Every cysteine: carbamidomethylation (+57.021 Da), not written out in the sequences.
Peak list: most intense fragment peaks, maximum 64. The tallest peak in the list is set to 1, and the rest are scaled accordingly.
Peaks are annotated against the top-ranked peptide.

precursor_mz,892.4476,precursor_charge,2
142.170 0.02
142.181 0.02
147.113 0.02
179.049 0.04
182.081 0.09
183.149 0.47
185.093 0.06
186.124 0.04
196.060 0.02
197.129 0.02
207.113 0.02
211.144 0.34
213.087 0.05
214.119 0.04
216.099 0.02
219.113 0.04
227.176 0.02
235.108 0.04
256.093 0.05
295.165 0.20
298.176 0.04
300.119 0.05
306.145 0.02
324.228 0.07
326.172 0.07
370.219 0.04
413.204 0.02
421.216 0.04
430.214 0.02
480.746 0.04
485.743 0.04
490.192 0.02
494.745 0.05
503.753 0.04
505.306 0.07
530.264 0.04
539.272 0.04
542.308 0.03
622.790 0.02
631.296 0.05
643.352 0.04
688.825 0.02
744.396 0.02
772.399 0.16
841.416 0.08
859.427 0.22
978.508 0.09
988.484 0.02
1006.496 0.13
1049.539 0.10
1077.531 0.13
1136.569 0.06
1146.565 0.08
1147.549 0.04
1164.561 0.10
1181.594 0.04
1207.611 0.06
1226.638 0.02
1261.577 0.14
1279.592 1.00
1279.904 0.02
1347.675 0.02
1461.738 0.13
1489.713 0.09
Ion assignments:
182.081: y1 +Y
295.165: y2 +L
505.306: y4 +PI
214.119: b2 +NV
370.219: b3 +R
542.308: b5 +TA
643.352: b6 +T
772.399: b7 +E
859.427: b8 +S
430.214: b8++
1006.496: b9 +F
503.753: b9++
1077.531: b10 +A
539.272: b10++
1164.561: b11 +S
1279.592: b12 +D
688.825: b13++ +P
1489.713: b14 +I
841.416: b8-H2O
421.216: b8-H2O++
988.484: b9-H2O
494.745: b9-H2O++
530.264: b10-H2O++
1146.565: b11-H2O
1147.549: b11-NH3
1261.577: b12-H2O
631.296: b12-H2O++
186.124: a2
744.396: a7
1049.539: a10
1136.569: a11
1461.738: a14
183.149: internal PI-CO
185.093: internal DP-CO
207.113: internal SF-CO
211.144: internal PI
213.087: internal DP
219.113: internal FA
227.176: internal IL
235.108: internal SF
300.119: internal SDP
306.145: internal SFA
324.228: internal PIL
326.172: internal DPI
413.204: internal SDPI
Suggested sequence: NVRTATESFASDPILY (confidence 99%)
Elemental formula: C79H122N20O27 | Precursor error: +1.0 ppm | Matched intensity: 88% | Backbone bonds with an ion: 13 of 15 | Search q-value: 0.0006 | From protein: Pyruvate kinase (PKM, A0A3Q2I196) | Protein positions: 156-171 | Specificity: one end was not made by the enzyme

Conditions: organism=Equus caballus. The sample was digested using trypsin. These are HCD spectra.